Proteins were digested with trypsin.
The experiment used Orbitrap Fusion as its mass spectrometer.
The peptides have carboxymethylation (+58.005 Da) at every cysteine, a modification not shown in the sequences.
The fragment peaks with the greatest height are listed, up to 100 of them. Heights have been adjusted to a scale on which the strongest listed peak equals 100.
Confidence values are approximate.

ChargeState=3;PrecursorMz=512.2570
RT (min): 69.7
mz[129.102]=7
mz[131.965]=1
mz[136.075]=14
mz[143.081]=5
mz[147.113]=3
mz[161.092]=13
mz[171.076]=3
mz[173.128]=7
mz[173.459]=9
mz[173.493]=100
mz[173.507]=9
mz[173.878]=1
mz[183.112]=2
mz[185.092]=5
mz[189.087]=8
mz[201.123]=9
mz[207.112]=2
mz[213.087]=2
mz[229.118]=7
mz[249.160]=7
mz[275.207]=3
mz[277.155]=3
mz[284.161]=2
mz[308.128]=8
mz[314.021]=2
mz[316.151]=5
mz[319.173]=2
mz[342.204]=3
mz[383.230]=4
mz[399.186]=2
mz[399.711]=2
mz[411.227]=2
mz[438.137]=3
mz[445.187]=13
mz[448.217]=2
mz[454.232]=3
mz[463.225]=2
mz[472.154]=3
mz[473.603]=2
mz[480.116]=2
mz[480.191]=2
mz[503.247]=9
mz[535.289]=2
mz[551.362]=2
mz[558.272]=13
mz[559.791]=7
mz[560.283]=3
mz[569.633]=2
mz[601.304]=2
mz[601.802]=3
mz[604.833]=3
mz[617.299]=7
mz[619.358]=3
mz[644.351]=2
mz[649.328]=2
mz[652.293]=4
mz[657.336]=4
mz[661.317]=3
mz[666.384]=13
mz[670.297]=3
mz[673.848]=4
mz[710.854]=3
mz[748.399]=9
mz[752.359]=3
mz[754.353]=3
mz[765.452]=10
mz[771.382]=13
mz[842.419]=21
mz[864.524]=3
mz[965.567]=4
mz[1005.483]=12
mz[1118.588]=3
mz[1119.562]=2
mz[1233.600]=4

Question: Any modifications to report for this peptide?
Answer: The answer is no.

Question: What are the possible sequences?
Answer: TSLDLYANVIHCK (prob. 99%)

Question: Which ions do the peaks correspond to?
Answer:
129.102,y1-H2O+
136.075,imm(Y)
147.113,y1+
161.092,a2+
171.076,b2-H2O+
189.087,b2+
284.161,b3-H2O+
308.128,y2+
316.151,int SLD
342.204,int LDL
399.186,b4-H2O+
445.187,y3+
448.217,int YANV
503.247,y8++
558.272,y4+
559.791,y9++
617.299,y10++
657.336,y5+
673.848,y11++
754.353,y6-NH3+
771.382,y6+
842.419,y7+
1005.483,y8+
1233.600,y10+
Likely also present: DPLNETVVDLYKK (3+), giving b2+ 213.087, y2+ 275.207, y5+ 666.384, y6+ 765.452, y7+ 864.524, y8+ 965.567